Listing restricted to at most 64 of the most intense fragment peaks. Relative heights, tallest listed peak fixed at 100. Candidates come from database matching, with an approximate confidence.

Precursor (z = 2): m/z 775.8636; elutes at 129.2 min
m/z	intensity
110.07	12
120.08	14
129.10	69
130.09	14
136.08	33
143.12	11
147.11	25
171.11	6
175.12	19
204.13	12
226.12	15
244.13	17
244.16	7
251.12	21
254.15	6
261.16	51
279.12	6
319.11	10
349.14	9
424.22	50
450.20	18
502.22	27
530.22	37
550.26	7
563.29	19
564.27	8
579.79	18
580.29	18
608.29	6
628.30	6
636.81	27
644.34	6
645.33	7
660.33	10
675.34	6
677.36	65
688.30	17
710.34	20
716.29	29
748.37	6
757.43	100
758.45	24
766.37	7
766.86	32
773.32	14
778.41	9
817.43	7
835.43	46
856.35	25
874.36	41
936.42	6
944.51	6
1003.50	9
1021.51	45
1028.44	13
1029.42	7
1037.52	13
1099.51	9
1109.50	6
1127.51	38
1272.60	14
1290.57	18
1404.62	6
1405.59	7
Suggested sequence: MFGGHWGTPGVYNK
Probability: 0.99
Other possibilities: none found
Modified residues: none; Elemental formula: C72H99N19O18S; Theoretical neutral mass: 1549.7136 Da; Share of listed intensity explained: 75%; Cleavages seen: 12 of 13; Measured neutral mass: 1549.713 Da; Peptide ends: one end was not made by the enzyme; Order not fixed by the main ion series: P9-G10
Labelled peaks:
110.07	12	Imm-H
120.08	14	Imm-F
129.10	69	y1-H2O
130.09	14	y1-NH3
136.08	33	Imm-Y
143.12	11	?
147.11	25	y1
171.11	6	?
175.12	19	?
204.13	12	?
226.12	15	?
244.13	17	y2-NH3
244.16	7	?
251.12	21	a2
254.15	6	int PGV
261.16	51	y2
279.12	6	b2
319.11	10	?
349.14	9	?
424.22	50	y3
450.20	18	?
502.22	27	a5
530.22	37	b5
550.26	7	?
563.29	19	y5-NH3
564.27	8	?
579.79	18	y10++
580.29	18	y10++ isotope
608.29	6	y11++
628.30	6	y12-NH3++
636.81	27	y12++
644.34	6	?
645.33	7	?
660.33	10	y6-NH3
675.34	6	?
677.36	65	y6
688.30	17	a6
710.34	20	y13++
716.29	29	b6
748.37	6	?
757.43	100	?
758.45	24	?
766.37	7	?
766.86	32	precursor-H2O++
773.32	14	b7
778.41	9	y7
817.43	7	y8-H2O
835.43	46	y8
856.35	25	b8-H2O
874.36	41	b8
936.42	6	?
944.51	6	?
1003.50	9	y9-H2O
1021.51	45	y9
1028.44	13	b10
1029.42	7	?
1037.52	13	?
1099.51	9	a11
1109.50	6	b11-H2O
1127.51	38	b11
1272.60	14	y12
1290.57	18	b12
1404.62	6	b13
1405.59	7	?

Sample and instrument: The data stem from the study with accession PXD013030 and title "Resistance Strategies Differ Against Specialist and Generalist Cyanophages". Sample details: organism: Synechococcus; treatment: uninfected. The sample was digested using trypsin. Data were collected with HCD fragmentation on Q Exactive.